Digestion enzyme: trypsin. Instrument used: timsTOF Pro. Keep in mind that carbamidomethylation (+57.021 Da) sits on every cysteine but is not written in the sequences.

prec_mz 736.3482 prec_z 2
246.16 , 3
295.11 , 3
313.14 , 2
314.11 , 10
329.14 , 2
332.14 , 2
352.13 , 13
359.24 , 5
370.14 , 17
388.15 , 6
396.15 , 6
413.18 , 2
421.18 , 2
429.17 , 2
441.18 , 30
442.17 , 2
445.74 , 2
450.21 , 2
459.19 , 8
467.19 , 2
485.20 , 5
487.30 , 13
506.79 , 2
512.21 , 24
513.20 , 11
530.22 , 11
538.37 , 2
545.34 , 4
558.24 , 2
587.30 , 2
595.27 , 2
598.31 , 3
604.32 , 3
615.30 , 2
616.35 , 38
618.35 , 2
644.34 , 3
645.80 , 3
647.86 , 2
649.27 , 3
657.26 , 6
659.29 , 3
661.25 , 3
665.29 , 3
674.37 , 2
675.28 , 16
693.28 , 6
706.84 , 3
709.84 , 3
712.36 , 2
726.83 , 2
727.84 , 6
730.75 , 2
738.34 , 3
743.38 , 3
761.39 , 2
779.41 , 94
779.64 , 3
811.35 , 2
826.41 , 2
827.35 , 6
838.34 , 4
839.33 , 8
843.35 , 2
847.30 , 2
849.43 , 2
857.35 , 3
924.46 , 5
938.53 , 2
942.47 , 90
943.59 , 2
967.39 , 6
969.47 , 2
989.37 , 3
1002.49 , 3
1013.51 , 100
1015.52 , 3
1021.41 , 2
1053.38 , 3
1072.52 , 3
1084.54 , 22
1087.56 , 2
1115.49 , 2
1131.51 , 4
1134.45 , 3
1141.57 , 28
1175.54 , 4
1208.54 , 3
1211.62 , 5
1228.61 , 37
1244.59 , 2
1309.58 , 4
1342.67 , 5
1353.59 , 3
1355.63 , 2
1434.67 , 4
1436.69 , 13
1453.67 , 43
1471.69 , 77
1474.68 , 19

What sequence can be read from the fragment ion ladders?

Precursor: m/z 736.3482; charge: 2+; neutral mass: 1470.682 Da.

For the y series, read from the C-terminus and start from water plus a proton (19.018):
y2 246.16: +227.14 = a gap (could be A + R, or L/I + N, or Q + V, in either order)
y3 359.24: +113.08 = L/I
y4 487.30: +128.06 = Q
y5 616.35: +129.05 = E
y6 779.41: +163.06 = Y
y7 942.47: +163.06 = Y
y8 1013.51: +71.04 = A
y9 1084.54: +71.03 = A
y10 1141.57: +57.03 = G
y11 1228.61: +87.04 = S
y12 1342.67: +114.06 = N
From the final y ion to the whole peptide (MH+): 129.02 = E

From the N-terminus, the b series, with one proton (1.007) as its origin:
b ion 388.15: +387.14 = a gap (residues unknown)
b ion 459.19: +71.04 = A
b ion 530.22: +71.03 = A
b ion 693.28: +163.06 = Y

So far the sequence reads ENSGAAYYEQL{227.14}, with masses in place of the unread parts. L is written for L/I.

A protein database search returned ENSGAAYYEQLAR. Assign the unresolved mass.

The gap of 227.14 is AR, calculated 227.138.
Peptide mass: 1470.674 Da (calculated).

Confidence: almost certain, 99%
Assigned peaks:
  246.16 y2
  359.24 y3
  487.30 y4
  616.35 y5
  779.41 y6
  942.47 y7
  1013.51 y8
  1084.54 y9
  1141.57 y10
  1228.61 y11
  1342.67 y12
  388.15 b4
  459.19 b5
  530.22 b6
  693.28 b7
  761.39 y6-H2O
  924.46 y7-H2O
  370.14 b4-H2O
  441.18 b5-H2O
  512.21 b6-H2O
  513.20 b6-NH3
  675.28 b7-H2O
  838.34 b8-H2O
  839.33 b8-NH3
  967.39 b9-H2O
  1208.54 b11-H2O
  665.29 a7
  727.84 prec-NH3^2
  1471.69 prec
  421.18 int. YEQ